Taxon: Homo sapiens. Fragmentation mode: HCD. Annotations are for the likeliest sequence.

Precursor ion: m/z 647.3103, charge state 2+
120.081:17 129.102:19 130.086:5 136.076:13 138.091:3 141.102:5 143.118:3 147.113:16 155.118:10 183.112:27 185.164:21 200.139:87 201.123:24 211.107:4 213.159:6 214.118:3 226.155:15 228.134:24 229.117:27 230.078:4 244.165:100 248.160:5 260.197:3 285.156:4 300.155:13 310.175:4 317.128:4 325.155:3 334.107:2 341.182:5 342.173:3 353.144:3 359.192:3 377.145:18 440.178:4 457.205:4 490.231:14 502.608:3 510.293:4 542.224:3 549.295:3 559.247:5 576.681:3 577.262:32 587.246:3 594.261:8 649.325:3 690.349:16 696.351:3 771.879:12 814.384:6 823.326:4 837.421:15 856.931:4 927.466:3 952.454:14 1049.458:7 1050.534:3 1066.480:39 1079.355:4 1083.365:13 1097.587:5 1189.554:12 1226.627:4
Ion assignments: y1 at 147.113 | y2 at 244.165 | y3 at 359.192 | y4 at 490.231 | y5 at 577.262 | y6 at 690.349 | y7 at 837.421 | y8 at 952.454 | y9 at 1066.480 | b2 at 228.134 | b3 at 342.173 | b4 at 457.205 | y1-18 at 129.102 | y1-17 at 130.086 | y2-18 at 226.155 | y3-18 at 341.182 | y5-18 at 559.247 | y9-17 at 1049.458 | b2-17 at 211.107 | b3-17 at 325.155 | b4-17 at 440.178 | b5-17 at 587.246 | a2 at 200.139 | internal-IS-18 at 183.112 | internal-IS at 201.123 | internal-ND at 230.078 | internal-SMD at 334.107 | internal-NDF at 377.145 | F immonium at 120.081
Putative peptide: NLNDFISMDPK (99%)
Mods: none
Elemental formula: C56H88N14O19S
Mass error: -0.8 ppm
Neutral mass: 1292.606 Da